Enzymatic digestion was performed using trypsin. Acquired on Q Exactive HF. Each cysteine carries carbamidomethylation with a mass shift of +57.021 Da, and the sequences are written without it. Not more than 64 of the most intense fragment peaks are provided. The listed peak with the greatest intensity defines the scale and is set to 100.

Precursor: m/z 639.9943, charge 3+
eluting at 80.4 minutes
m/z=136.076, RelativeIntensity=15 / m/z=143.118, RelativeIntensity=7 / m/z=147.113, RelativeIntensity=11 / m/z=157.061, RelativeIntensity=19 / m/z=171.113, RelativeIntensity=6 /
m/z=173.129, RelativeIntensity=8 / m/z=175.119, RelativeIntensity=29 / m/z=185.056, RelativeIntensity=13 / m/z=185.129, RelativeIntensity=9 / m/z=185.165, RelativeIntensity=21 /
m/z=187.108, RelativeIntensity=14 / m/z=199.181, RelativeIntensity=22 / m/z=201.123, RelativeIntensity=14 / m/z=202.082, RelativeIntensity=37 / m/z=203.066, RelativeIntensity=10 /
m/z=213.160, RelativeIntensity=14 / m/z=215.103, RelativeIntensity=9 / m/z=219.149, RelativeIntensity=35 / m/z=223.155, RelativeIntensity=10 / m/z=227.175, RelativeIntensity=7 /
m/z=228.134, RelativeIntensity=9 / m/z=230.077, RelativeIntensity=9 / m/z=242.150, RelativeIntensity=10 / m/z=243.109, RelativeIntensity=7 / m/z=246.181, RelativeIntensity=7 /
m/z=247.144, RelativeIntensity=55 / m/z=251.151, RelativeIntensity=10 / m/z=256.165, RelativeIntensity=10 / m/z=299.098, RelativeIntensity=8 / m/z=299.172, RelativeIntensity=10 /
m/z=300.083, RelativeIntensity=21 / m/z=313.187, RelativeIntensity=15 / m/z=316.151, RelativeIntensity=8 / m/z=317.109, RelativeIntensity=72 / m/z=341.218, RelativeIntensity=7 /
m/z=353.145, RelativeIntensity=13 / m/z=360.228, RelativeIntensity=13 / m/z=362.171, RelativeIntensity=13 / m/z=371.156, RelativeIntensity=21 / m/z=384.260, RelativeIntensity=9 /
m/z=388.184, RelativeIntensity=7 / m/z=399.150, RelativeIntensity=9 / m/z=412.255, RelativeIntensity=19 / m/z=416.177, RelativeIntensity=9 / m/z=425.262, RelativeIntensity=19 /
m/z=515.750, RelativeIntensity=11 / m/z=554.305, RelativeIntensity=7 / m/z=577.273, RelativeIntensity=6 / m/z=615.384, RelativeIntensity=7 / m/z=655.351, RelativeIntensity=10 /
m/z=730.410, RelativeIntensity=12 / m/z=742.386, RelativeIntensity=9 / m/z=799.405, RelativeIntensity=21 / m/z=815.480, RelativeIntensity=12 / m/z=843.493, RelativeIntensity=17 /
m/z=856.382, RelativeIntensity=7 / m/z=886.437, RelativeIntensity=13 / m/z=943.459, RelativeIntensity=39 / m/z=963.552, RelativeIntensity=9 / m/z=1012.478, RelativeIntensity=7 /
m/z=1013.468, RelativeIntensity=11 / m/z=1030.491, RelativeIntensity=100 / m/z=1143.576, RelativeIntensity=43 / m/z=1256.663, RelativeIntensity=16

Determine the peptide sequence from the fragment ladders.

With m/z 639.9943 and charge 3+, the precursor has a neutral mass of 1916.961 Da.

Reading from the C-terminal end, the y series starts at water plus a proton (19.018):
y1 175.119: +156.101 = R
y3 425.262: +250.143 = perhaps H + L/I (order unknown)
y4 554.305: +129.043 = E
y5 655.351: +101.046 = T
y6 742.386: +87.035 = S
y7 799.405: +57.019 = G
y8 886.437: +87.032 = S
y9 943.459: +57.022 = G
y10 1030.491: +87.032 = S
y11 1143.576: +113.085 = L/I
y12 1256.663: +113.087 = L/I
Going from the last y ion to the whole peptide (MH+): 661.31 = residues not identified by this step

b series, read from the N-terminus, starting from a proton (1.007):
b2 202.082: +201.075 = perhaps N + S (order unknown)
b3 317.109: +115.027 = D
b4 416.177: +99.068 = V

Between the cleavages of b 416.177 and y 1256.663, by the precursor mass: 246.14 = perhaps F + V (order unknown)

Result: [gap 201.075]DV[gap 246.14]LLSGSGSTE[gap 250.143]R, incomplete where a mass is shown. I and L are not distinguished.

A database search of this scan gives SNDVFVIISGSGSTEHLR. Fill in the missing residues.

201.075 = SN (calculated 201.075)
246.14 = FV (calculated 246.137)
250.143 = HL (calculated 250.143)
The peptide's calculated mass is 1916.959 Da.

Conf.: 0.99
Annotated peaks: [(173.129, "internal IS-CO"), (175.119, "y1"), (185.056, "b2-NH3"), (185.165, "internal VI-CO"), (187.108, "internal DV-CO"), (199.181, "internal II-CO"), (201.123, "internal IS"), (202.082, "b2"), (213.160, "internal VI"), (215.103, "internal DV"), (219.149, "internal VF-CO"), (223.155, "internal HL-CO"), (227.175, "internal II"), (230.077, "internal ND"), (247.144, "internal VF"), (251.151, "internal HL"), (299.098, "b3-H2O"), (300.083, "b3-NH3"), (317.109, "b3"), (360.228, "internal FVI"), (362.171, "internal DVF"), (388.184, "a4"), (399.150, "b4-NH3"), (416.177, "b4"), (425.262, "y3"), (515.750, "y10++"), (554.305, "y4"), (655.351, "y5"), (742.386, "y6"), (799.405, "y7"), (886.437, "y8"), (943.459, "y9"), (1012.478, "y10-H2O"), (1013.468, "y10-NH3"), (1030.491, "y10"), (1143.576, "y11"), (1256.663, "y12")]